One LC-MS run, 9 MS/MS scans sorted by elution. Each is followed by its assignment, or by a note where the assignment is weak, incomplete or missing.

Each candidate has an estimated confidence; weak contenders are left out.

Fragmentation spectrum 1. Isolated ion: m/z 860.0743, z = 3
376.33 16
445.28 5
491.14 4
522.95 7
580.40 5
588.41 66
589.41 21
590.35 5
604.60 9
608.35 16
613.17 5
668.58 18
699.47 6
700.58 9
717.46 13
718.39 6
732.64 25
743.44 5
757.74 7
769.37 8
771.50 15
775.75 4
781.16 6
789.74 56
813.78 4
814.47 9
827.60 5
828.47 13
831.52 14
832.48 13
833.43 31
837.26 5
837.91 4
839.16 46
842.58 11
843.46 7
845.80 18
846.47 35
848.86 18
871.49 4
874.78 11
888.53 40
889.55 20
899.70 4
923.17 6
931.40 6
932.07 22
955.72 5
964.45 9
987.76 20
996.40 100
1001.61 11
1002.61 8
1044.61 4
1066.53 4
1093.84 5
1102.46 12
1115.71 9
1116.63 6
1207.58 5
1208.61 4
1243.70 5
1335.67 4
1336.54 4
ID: [+229.1629]-AM[+15.9949]PSHC[+57.0215]DYQQNLGNEPDK[+229.1629] (confidence 0.99)
Chemical formula: C102[13C]8H170N28[15N]2O37S2
Theoretical neutral mass: 2577.1994 Da
Explained intensity: 60%
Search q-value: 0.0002
Protein's organism: Homo sapiens
Peak annotations:
y1 376.33
b7++ 522.95
y3 588.41
y3 13C 589.41
b8++ 604.60
b9++ 668.58
y4-H2O 699.47
y4 717.46
y4 13C 718.39
b10++ 732.64
b5 769.37
b11++ 789.74
y5-NH3 814.47
y5 831.52
b12++ 845.80
y6-NH3 871.49
b13++ 874.78
y6 888.53
y6 13C 889.55
b14++ 931.40
b15++ 996.40
y7 1001.61
y7 13C 1002.61
b17++ 1102.46
y8 1115.71
y8 13C 1116.63
b8 1207.58
b8 13C 1208.61
y9 1243.70
b9 1335.67
b9 13C 1336.54

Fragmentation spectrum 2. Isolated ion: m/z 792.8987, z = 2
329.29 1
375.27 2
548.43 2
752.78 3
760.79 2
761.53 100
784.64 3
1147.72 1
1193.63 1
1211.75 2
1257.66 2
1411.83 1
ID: [+229.1629]-VVFQM[+15.9949]GTSDAER (confidence 0.60); else anything else (confidence 0.40)
Peak annotations:
b1 329.29
y3 375.27
b9-NH3 1193.63

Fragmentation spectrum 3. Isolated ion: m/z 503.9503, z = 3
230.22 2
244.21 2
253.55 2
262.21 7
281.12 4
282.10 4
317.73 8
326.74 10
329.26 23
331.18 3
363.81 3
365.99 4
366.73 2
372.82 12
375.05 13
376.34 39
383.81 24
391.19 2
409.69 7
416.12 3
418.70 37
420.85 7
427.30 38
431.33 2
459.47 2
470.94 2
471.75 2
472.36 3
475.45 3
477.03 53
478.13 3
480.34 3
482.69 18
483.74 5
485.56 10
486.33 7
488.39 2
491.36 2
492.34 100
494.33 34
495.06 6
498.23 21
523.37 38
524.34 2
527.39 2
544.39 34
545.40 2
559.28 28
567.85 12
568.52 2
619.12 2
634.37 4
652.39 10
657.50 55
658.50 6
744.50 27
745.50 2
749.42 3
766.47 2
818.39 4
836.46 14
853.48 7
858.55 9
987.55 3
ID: [+229.1629]-SNILSNEM[+15.9949]K[+229.1629] (confidence 0.99)
Chemical formula: C58[13C]8H114N14[15N]2O21S
Theoretical neutral mass: 1508.8274 Da
Explained intensity: 60%
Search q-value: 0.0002
Protein's organism: Homo sapiens
Peak annotations:
y2++ 262.21
y3++ 326.74
b4++ 329.26
b5-H2O++ 363.81
b5++ 372.82
y1 376.34
y4++ 383.81
y5++ 427.30
b2 431.33
b7-H2O++ 485.56
b7++ 494.33
precursor-H2O+++ 498.23
y2 523.37
y2 13C 524.34
b3-NH3 527.39
b3 544.39
b3 13C 545.40
b8-H2O++ or b8-NH3++ 559.28
b8++ 567.85
y3-H2O 634.37
y3 652.39
b4 657.50
b4 13C 658.50
b5 744.50
b5 13C 745.50
y4-NH3 749.42
y4 766.47
y5-NH3 836.46
y5 853.48
b6 858.55
b7 987.55

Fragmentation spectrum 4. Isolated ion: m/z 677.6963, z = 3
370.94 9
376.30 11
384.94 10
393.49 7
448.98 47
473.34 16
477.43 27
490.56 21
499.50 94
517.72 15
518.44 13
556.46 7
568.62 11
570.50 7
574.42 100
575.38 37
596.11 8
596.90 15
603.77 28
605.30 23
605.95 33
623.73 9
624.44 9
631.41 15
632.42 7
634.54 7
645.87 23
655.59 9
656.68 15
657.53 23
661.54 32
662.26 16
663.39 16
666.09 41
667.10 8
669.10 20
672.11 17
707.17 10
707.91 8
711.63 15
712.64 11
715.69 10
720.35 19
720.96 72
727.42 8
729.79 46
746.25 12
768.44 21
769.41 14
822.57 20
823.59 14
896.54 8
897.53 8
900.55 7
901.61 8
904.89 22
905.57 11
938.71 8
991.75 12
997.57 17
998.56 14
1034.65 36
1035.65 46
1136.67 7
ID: [+229.1629]-QSWHQTPDFTPTK[+229.1629] (confidence 0.99)
Chemical formula: C87[13C]8H141N21[15N]2O26
Theoretical neutral mass: 2030.0627 Da
Explained intensity: 41%
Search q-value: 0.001
Protein's organism: Homo sapiens
Peak annotations:
y1 376.30
b4++ 384.94
b5++ 448.98
y2 477.43
b6++ 499.50
y3-H2O 556.46
y8++ 568.62
y3 574.42
y3 13C 575.38
b8++ 605.30
b3 631.41
b10++ 729.79
b4 768.44
y5 822.57
b5 896.54
b6 997.57
y7 1034.65

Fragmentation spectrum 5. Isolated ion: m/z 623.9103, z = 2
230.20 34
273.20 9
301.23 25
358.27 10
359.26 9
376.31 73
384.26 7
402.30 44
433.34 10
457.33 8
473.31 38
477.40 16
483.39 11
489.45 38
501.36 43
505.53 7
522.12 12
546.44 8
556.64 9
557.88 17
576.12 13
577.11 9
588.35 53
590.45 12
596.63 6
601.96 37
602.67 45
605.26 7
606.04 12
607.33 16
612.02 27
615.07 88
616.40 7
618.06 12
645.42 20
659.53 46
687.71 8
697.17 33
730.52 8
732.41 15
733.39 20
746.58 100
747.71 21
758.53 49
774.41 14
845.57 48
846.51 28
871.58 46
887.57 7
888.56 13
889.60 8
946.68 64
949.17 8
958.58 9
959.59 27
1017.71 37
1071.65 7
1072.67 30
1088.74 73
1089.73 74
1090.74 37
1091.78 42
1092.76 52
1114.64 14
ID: [+229.1629]-ATVSGLLK[+229.1629] (confidence 0.99)
Chemical formula: C51[13C]8H105N11[15N]2O15
Theoretical neutral mass: 1245.8062 Da
Explained intensity: 53%
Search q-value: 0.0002
Peak annotations:
a1 273.20
b1 301.23
y1-H2O 358.27
y1 376.31
b2-H2O 384.26
b2 402.30
a3 473.31
b3-H2O 483.39
y2 489.45
b3 501.36
b4 588.35
y3 602.67
precursor-H2O++ 615.07
b5 645.42
y4 659.53
a6 730.52
y5 746.58
y5 13C 747.71
b6 758.53
y6 845.57
y6 13C 846.51
b7 871.58
y7 946.68

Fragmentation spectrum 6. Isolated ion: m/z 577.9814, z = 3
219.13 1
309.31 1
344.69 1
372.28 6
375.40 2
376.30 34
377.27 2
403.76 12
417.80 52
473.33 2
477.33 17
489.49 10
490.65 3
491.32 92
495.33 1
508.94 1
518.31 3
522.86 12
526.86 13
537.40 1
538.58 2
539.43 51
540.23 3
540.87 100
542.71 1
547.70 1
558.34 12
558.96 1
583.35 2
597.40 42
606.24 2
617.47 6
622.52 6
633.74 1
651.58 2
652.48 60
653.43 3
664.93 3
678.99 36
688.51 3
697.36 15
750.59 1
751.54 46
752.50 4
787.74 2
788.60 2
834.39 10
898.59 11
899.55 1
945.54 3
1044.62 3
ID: [+229.1629]-GSYC[+57.0215]HFVLYK[+229.1629] (confidence 0.99)
Chemical formula: C76[13C]8H124N16[15N]2O19S
Theoretical neutral mass: 1730.9220 Da
Explained intensity: 80%
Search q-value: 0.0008
Protein's organism: Homo sapiens
Peak annotations:
y1 376.30
y1 13C 377.27
b5++ 417.80
b6++ 491.32
y6++ 518.31
y2 539.43
b7++ 540.87
b8++ 597.40
y3 652.48
y3 13C 653.43
b9++ 678.99
b4 697.36
y4 751.54
y4 13C 752.50
b5 834.39
y5 898.59
y5 13C 899.55

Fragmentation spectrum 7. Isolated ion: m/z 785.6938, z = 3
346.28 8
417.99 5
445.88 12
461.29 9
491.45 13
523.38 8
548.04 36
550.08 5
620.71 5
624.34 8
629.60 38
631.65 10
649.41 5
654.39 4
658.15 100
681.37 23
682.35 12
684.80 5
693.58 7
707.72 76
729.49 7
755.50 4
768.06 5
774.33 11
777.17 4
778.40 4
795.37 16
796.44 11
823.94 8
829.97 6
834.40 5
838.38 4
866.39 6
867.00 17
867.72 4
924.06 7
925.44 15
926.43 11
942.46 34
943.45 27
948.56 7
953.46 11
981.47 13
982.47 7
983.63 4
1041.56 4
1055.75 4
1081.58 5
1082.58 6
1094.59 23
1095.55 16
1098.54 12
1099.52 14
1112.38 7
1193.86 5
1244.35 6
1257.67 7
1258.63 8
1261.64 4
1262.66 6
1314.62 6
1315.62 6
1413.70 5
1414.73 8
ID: [+229.1629]-SENNC[+57.0215]FLYGVFNGYDGNR (confidence 0.99)
Chemical formula: C100[13C]4H148N27[15N]O33S
Theoretical neutral mass: 2354.0589 Da
Explained intensity: 67%
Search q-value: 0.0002
Protein's organism: Homo sapiens
Peak annotations:
y3 346.28
y4 461.29
b6++ 491.45
b7++ 548.04
y5 624.34
b8++ 629.60
y11++ 631.65
b9++ 658.15
y6 681.37
y6 13C 682.35
b10++ 707.72
y7-NH3 778.40
y7 795.37
b5 834.40
b13++ 866.39
y8-NH3 925.44
y8-NH3 13C 926.43
y8 942.46
a6 953.46
b6 981.47
b6 13C 982.47
y9 1041.56
b7 1094.59
b7 13C 1095.55
y10 1098.54
b8 1257.67
y11 1261.64
b9 1314.62
b10 1413.70

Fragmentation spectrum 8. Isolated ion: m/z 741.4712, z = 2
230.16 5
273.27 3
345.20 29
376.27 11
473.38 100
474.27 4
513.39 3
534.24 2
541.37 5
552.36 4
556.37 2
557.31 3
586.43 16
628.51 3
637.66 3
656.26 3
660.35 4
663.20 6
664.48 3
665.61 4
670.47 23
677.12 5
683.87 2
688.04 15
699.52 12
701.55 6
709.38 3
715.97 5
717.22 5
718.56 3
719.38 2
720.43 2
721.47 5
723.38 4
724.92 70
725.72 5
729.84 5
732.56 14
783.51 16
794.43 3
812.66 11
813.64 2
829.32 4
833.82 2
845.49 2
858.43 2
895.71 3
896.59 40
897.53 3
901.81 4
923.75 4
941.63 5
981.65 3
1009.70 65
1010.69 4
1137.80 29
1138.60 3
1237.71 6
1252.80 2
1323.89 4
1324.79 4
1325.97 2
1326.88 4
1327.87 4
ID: [+229.1629]-DPVEILIPK[+229.1629] (confidence 0.99)
Chemical formula: C64[13C]8H122N12[15N]2O18
Theoretical neutral mass: 1480.9271 Da
Explained intensity: 63%
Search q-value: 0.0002
Protein's organism: Homo sapiens
Peak annotations:
b1 345.20
y1 376.27
y2 473.38
y2 13C 474.27
a3 513.39
b3 541.37
y3 586.43
b4 670.47
y4 699.52
precursor-H2O++ 732.56
b5 783.51
y5 812.66
y5 13C 813.64
b6 896.59
b6 13C 897.53
y6-H2O 923.75
y6 941.63
a7 981.65
b7 1009.70
b7 13C 1010.69
y8 1137.80

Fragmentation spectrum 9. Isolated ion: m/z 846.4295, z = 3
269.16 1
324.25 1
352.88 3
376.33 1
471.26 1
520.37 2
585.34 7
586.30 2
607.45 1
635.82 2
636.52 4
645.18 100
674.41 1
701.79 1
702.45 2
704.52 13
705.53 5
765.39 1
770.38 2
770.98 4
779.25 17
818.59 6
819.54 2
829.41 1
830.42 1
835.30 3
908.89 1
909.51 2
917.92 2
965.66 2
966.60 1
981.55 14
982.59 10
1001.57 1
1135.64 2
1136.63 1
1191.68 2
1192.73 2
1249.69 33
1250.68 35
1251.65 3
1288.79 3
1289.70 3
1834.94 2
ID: [+229.1629]-LGDFFGDPGNPPEFNPSGSK[+229.1629] (confidence 0.99)
Chemical formula: C110[13C]8H171N25[15N]2O35
Theoretical neutral mass: 2536.2640 Da
Explained intensity: 73%
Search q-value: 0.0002
Protein's organism: Homo sapiens
Peak annotations:
y5++ 352.88
y1 376.33
y3 520.37
y4 607.45
y10++ 645.18
y5 704.52
y5 13C 705.53
y13++ 779.25
y6 818.59
y6 13C 819.54
b15++ 917.92
y7 965.66
y7 13C 966.60
b7 981.55
b7 13C 982.59
b9 1135.64
b9 13C 1136.63
y9 1191.68
y9 13C 1192.73
b10 1249.69
y10 1288.79

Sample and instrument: The sample originates from Homo sapiens. Sample details: run type: fraction series; strain: Jurkat; material: cells; health: T-cell acute lymphoblastic leukemia cell line; time: 4 hours; tmt channels: vehicle (DMSO) x3, ALV1 1 µM, ALV2 1 µM; fraction: 15. Proteins were cut into peptides with trypsin. How were the spectra acquired? On Orbitrap Fusion Lumos, using CID. Fragments were measured at unit resolution, so match them within 0.5 m/z.